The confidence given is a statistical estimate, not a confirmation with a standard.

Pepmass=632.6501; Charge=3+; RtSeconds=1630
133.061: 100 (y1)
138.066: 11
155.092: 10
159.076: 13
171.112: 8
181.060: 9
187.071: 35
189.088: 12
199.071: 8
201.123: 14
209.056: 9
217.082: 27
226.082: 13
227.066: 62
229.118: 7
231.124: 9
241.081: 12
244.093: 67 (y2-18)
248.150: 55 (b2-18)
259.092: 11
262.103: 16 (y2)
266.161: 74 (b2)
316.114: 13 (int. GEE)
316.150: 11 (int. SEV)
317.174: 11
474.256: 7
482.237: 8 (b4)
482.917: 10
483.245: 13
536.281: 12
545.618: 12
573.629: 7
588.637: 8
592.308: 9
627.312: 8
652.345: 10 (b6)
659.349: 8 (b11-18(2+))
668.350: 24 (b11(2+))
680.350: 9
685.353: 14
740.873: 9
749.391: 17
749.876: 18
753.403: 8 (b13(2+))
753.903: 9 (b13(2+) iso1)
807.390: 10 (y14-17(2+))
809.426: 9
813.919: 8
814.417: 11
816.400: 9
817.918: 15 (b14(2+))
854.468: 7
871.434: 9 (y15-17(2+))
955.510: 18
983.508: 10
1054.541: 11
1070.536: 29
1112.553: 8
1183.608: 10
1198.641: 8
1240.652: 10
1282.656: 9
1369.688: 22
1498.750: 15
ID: HKSEVAHRFKDLGEEN (prob. 90%)
Modifications: none; Formula: C81H126N26O27; Theoretical neutral mass: 1894.9286 Da; Error: -0.1 ppm; Matched intensity: 41%; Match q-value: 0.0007; From protein: Albumin (ALB, P02768); Species: Homo sapiens; Precursor neutral mass: 1894.928 Da; Order not fixed by the main ion series: H1-K2, S3-E4, V5-A6, H7-D11, L12-G13

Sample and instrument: Species sampled: Homo sapiens. Experimental condition: material: urine; method: CE-MS/MS, Orbitrap Velos, positive mode, HCD. No protease was used to prepare these peptides.